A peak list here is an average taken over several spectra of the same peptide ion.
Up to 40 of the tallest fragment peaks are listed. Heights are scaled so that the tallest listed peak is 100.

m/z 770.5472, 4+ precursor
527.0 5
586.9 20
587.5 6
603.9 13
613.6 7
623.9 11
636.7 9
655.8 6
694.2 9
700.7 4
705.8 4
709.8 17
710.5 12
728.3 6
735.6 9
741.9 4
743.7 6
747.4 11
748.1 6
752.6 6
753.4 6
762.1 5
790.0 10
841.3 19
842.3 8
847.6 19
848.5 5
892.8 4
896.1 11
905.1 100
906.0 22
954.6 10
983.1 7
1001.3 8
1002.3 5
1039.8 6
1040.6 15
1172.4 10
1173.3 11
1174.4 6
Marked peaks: y10^2+ at 623.9, y12^2+ +GD at 709.8, y13^2+ +C[Carbamidomethyl] at 790.0, y13^3+ at 527.0, y14^2+ +D at 847.6, y15^2+ +D at 905.1, y15^3+ at 603.9, y16^2+ +V at 954.6, y18^2+ +NG at 1039.8, b6 at 728.3, b7 +L at 841.3, b8 +C[Carbamidomethyl] at 1001.3, b10 +NG at 1172.4, b10^2+ at 586.9, y16^3+ or b11^2+ at 636.7, b7 13C at 842.3, b8 13C at 1002.3
Sequences that fit:
#1 C[Pyro-carbamidomethyl]VYGHQLC[Carbamidomethyl]NGVDDC[Carbamidomethyl]GDGSDEKEEHC[Carbamidomethyl]R, probability 0.90
From protein: Low-density lipoprotein receptor-related protein 2 (Lrp2, P98158)
Residues: 3898-3923
Stretches of unproven order: C1-Q6, N9-G10, G15-D16, G17-R26

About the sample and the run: Sample species: Rattus norvegicus. Which fragmentation method? CID. Fragments were measured at unit resolution, so match them within 0.5 m/z.